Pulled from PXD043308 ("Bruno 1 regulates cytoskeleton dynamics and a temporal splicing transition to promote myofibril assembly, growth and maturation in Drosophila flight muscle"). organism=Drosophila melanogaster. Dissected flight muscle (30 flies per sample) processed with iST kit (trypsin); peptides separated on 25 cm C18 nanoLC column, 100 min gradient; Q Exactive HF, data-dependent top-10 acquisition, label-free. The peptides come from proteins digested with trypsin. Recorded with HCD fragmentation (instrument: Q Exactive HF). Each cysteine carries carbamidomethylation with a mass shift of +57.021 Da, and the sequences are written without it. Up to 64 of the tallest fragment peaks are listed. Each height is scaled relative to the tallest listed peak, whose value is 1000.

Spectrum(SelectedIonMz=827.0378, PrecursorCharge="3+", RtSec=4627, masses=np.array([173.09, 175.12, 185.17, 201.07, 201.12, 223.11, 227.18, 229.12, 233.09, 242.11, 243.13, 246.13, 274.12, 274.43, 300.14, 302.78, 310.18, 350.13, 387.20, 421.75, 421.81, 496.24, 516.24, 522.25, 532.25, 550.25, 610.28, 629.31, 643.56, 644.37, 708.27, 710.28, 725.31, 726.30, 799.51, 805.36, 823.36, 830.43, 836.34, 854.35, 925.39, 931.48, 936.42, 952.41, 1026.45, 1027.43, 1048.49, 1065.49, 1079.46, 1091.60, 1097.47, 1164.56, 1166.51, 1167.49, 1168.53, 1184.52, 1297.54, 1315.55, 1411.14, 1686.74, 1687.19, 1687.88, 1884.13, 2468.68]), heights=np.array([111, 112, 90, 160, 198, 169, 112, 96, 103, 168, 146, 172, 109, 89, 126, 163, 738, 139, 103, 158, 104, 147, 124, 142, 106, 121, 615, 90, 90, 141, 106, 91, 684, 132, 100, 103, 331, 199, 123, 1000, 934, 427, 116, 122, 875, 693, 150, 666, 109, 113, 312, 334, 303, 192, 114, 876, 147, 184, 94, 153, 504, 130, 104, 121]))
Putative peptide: YSEGLCLLEVMSATAEDNGEYK
Estimated probability: 99%
Next best: -
Chemical formula: C105H163N25O40S2
Mass error: -0.6 ppm
Matched intensity: 69%
From protein: Stretchin-Mlck, isoform R (Strn-Mlck, A1ZA73)
Residues: 1295-1316
Labelled peaks: y2 = 310.18 | y4 = 496.24 | y5 = 610.28 | y6 = 725.31 | y7 = 854.35 | y8 = 925.39 | y9 = 1026.45 | y10 = 1097.47 | y11 = 1184.52 | y12 = 1315.55 | b5 = 550.25 | b6 = 710.28 | b7 = 823.36 | b9 = 1065.49 | b10 = 1164.56 | y6-NH3 = 708.27 | y7-H2O = 836.34 | y10-H2O = 1079.46 | y11-H2O = 1166.51 | y11-NH3 = 1167.49 | y12-H2O = 1297.54 | b2-H2O = 233.09 | b5-H2O = 532.25 | b7-H2O = 805.36 | a2 = 223.11 | a5 = 522.25 | internal AT = 173.09 | internal EV-CO = 201.12 | internal LL = 227.18 | internal EV = 229.12 | internal LE = 243.13 | internal LC-CO = 246.13 | internal LC = 274.12 | internal GEY = 350.13 | internal CLLE = 516.24